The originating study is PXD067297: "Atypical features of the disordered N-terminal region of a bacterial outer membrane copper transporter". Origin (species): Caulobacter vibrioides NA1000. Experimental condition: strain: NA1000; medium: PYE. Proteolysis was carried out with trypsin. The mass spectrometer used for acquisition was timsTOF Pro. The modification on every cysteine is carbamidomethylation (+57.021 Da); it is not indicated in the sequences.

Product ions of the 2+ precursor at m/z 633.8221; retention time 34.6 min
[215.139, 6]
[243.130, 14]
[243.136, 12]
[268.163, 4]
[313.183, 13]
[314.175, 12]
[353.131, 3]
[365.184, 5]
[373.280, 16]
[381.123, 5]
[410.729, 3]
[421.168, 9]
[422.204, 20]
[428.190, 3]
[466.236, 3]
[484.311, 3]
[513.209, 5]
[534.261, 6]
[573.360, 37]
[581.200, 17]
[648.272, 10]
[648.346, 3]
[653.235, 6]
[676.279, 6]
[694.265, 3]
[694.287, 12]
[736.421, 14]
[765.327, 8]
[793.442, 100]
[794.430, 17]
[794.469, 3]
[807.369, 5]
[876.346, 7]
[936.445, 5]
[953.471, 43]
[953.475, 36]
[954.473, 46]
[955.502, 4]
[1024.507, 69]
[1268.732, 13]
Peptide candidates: {"ELACGYAEIIK": "99%"}
Elemental formula: C56H91N13O18S; Calculated monoisotopic mass: 1265.6326 Da; Matched intensity: 60%; Bonds covered: 7 of 10; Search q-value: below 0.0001; Protein: 3-dehydroquinate synthase (aroB, B8H332); Residues: 180-190; Protein's organism: Caulobacter vibrioides; Order taken from the database: E1-L2, I9-K11
Explained peaks: a2 (215.14), b2 (243.14), b3 (314.18), y3 (373.28), int. CGY (381.12), int. GYAE (421.17), y4-18 (484.31), b5-18 (513.21), y5 (573.36), b6-18 (676.28), b6 (694.29), y6 (736.42), b7 (765.33), y7 (793.44), b8-18 (876.35), y8-17 (936.45), y8 (953.48), y9 (1024.51)